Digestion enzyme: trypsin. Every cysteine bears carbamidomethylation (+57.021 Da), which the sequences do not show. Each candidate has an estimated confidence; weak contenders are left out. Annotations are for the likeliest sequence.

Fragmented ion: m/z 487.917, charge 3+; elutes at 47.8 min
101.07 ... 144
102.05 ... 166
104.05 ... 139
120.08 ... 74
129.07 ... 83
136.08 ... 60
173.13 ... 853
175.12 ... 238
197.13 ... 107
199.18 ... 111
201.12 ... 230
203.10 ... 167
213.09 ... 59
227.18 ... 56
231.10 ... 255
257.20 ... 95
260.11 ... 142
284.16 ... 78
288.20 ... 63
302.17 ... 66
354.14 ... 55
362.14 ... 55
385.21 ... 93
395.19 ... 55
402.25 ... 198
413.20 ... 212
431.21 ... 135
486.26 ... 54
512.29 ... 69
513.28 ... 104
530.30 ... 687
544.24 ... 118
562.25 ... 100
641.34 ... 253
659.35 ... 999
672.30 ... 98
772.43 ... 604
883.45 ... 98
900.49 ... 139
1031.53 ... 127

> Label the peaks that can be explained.
y1 +R = 175.12; y2 +L = 288.20; y3 +N = 402.25; y4 +Q = 530.30; y5 +E = 659.35; y6 +I = 772.43; y7 +Q = 900.49; y8 +M = 1031.53; b2 +SL = 201.12; b3 +T = 302.17; b4 +E = 431.21; b5 +M = 562.25; y3-NH3 = 385.21; y4-H2O = 512.29; y4-NH3 = 513.28; y5-H2O = 641.34; y7-NH3 = 883.45; b3-H2O = 284.16; b4-H2O = 413.20; b5-H2O = 544.24; b6-H2O = 672.30; a2 = 173.13; int TE-CO = 203.10; int TE-H2O = 213.09; int TE = 231.10; int MQ = 260.11; int TEM = 362.14; imm E = 102.05; imm M = 104.05

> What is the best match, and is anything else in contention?
SLTEMQIEQNLR, probability 99%

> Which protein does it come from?
Ubiquitin carboxyl-terminal hydrolase (SMACR_09023, A0A8S8ZXH7), residues 269 to 280.

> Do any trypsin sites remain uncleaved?
None present.